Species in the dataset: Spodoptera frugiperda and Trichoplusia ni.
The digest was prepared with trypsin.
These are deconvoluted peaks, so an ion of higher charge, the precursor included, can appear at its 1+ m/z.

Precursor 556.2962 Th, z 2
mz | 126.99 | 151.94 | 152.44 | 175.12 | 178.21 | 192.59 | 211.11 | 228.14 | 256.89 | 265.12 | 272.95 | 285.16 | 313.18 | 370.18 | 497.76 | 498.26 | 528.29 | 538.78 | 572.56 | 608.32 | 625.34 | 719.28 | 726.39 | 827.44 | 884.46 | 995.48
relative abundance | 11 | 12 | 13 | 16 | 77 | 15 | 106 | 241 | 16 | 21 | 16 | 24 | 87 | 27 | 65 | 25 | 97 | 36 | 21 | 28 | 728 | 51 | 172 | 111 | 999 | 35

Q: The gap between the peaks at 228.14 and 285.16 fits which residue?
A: Taking the difference yields 57.02, in agreement with glycine (G), residue mass 57.02.

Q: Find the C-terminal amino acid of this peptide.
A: Arginine, symbol R.

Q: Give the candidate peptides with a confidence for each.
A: VQGTTPPGAQR [0.99]

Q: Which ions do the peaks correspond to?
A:
- y1, 175.12
- b2-NH3, 211.11
- b2, 228.14
- b3, 285.16
- y6^2, 313.18
- y10-H2O^2, 497.76
- y5, 528.29
- y6-NH3, 608.32
- y6, 625.34
- y7, 726.39
- y8, 827.44
- y9, 884.46
- y10-NH3, 995.48

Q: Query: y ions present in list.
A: y1, y5, y6, y7, y8 and y9.